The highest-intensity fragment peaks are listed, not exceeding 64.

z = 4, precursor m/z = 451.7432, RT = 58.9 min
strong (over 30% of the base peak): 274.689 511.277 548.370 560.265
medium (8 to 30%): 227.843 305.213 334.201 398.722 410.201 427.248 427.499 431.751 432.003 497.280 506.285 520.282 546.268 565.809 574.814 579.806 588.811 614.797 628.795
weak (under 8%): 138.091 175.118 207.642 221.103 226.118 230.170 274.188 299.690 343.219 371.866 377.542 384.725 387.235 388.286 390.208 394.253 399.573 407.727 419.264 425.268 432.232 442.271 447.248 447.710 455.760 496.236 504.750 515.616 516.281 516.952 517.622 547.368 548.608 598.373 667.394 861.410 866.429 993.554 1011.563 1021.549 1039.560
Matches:
- (tmtpro)-HRS(ph)EPQHPK(tmtpro) (99%)
Monoisotopic mass: 1802.9438 Da; Precursor mass error: -0.1 ppm; Explained intensity: 56%; Bonds covered: 6 of 8; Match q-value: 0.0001; Organism: Homo sapiens; Order taken from the database: S3-E4, P8-K9
Peak assignments: 548.370 (y2); 274.689 (y2++); 343.219 (y3++); 442.271 (b1); 598.373 (b2); 299.690 (b2++); 447.710 (b4++); 496.236 (b5++); 560.265 (b6++); 628.795 (b7++); 667.394 (b3-H3PO4); 334.201 (b3-H3PO4++); 398.722 (b4-H3PO4++); 1021.549 (b6-H3PO4); 511.277 (b6-H3PO4++); 579.806 (b7-H3PO4++); 427.248 (prec-H3PO4++++); 226.118 (int(PQ)); 305.213 (cleaved tag); 427.499 (prec-H3PO4++++ iso1)

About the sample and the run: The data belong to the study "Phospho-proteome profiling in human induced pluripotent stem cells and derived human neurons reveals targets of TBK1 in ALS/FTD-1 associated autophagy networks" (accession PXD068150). Sample source (organism): Homo sapiens. Cell pellets lysed in guanidine HCl, reduced, alkylated, LysC/trypsin digested, TMTpro 18-plex labelled and pooled; TiO2 phosphopeptide enrichment with flow-through kept; high-pH reversed-phase fractionation; Orbitrap LC-MS/MS with HCD MS2. Sample details: method: TMTpro 18-plex, Orbitrap HCD MS2. Proteolysis was carried out with trypsin. Fragmented using HCD.